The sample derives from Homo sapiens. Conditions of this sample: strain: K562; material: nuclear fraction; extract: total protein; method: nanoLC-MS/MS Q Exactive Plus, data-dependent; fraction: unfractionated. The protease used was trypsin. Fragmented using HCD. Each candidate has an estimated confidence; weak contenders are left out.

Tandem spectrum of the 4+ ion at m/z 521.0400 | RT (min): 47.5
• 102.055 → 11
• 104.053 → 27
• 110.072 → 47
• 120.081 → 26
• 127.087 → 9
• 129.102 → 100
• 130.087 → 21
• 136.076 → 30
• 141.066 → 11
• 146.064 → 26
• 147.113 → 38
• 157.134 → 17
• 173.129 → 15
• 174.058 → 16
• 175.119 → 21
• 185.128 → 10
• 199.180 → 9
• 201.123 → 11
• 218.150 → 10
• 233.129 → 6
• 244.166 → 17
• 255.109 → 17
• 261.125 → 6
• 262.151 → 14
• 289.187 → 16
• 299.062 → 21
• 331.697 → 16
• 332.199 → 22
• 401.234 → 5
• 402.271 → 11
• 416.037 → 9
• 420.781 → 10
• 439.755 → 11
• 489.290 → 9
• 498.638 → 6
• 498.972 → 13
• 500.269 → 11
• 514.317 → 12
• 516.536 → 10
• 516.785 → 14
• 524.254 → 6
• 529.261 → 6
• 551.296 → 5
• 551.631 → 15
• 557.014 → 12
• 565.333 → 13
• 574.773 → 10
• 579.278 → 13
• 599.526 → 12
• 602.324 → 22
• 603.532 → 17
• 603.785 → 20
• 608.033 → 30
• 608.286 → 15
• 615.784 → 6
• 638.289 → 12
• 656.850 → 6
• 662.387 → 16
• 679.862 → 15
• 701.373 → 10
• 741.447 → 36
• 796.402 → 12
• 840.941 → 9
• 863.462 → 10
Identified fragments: 147.113 (y1 +K), 218.150 (y2 +A), 289.187 (y3 +A), 402.271 (y4 +I), 565.333 (y5 +Y), 662.387 (y6 +P), 331.697 (y6^2), 863.462 (y9 +GGS), 602.324 (y12^2 +PDK), 401.234 (b3 +RIM), 201.123 (b3^2), 514.317 (b4 +L), 741.447 (b6 +LN), 439.755 (b7^2 +H), 129.102 (y1-18), 130.087 (y1-17), 127.087 (b2-17^2), 701.373 (b13-18^2), 516.536 (prec-18^4), 516.785 (prec-17^4), 104.053 (Imm-M), 110.072 (Imm-H), 136.076 (Imm-Y)
Putative IDs:
1) RIMLLNHPDKGGSPYIAAK (99%)
Precursor mass error: +2.7 ppm
Explained intensity: 48%
Cleavages seen: 11 of 18
From protein: Mitochondrial import inner membrane translocase subunit TIM14 (DNAJC19, Q96DA6)
Position in protein: 84-102
Neutral mass: 2080.131 Da
Residues the ladder does not order: R1-M3, L5-N6, P8-K10, G11-S13